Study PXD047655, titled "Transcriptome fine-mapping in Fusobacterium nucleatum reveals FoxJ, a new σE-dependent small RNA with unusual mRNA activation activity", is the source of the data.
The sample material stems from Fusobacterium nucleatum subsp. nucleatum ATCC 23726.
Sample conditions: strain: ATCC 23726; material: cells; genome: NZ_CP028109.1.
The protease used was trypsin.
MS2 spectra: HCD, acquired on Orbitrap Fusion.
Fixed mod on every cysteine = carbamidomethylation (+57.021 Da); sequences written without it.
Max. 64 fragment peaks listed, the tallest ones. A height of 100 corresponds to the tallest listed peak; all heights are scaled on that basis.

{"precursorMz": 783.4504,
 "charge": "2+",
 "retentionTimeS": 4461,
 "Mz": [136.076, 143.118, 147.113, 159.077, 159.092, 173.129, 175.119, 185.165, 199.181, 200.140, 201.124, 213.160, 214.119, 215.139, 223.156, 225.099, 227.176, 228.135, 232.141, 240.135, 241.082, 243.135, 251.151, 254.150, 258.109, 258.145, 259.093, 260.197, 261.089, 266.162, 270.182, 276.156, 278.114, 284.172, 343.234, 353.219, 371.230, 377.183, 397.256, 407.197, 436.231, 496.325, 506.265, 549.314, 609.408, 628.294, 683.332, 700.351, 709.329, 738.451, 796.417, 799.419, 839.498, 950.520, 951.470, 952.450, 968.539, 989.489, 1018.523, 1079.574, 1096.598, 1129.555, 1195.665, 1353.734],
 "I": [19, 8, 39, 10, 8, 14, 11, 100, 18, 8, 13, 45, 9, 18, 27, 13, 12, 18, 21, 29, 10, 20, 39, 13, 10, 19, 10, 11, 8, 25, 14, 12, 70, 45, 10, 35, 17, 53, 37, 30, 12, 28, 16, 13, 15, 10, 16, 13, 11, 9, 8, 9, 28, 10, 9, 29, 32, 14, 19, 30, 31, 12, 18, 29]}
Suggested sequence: VIGTVQETEIVLHK
Match probability: 0.99
Mods: none
Molecular formula: C70H120N18O22
Monoisotopic mass: 1564.8825 Da
Error: +2.4 ppm
Backbone bonds with an ion: 12 of 13
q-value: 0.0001
Protein: V-type ATP synthase alpha chain (ntpA, D5RFM7)
Protein positions: 134-147
Species: Fusobacterium nucleatum
Order not fixed by the main ion series: V1-I2
Peaks accounted for:
147.113: y1+
159.077: internal-GT
173.129: internal-TV-CO
185.165: a2+
200.140: internal-VQ-CO
201.124: internal-TV
213.160: b2+
215.139: internal-EI-CO
223.156: internal-LH-CO
228.135: internal-VQ
240.135: internal-GTV-H2O
243.135: internal-EI
251.151: internal-LH
258.109: internal-QE
258.145: internal-GTV
266.162: y2-H2O+
270.182: b3+
284.172: y2+
343.234: a4+
353.219: b4-H2O+
371.230: b4+
397.256: y3+
496.325: y4+
609.408: y5+
738.451: y6+
839.498: y7+
968.539: y8+
1079.574: y9-NH3+
1096.598: y9+
1195.665: y10+
1353.734: y12+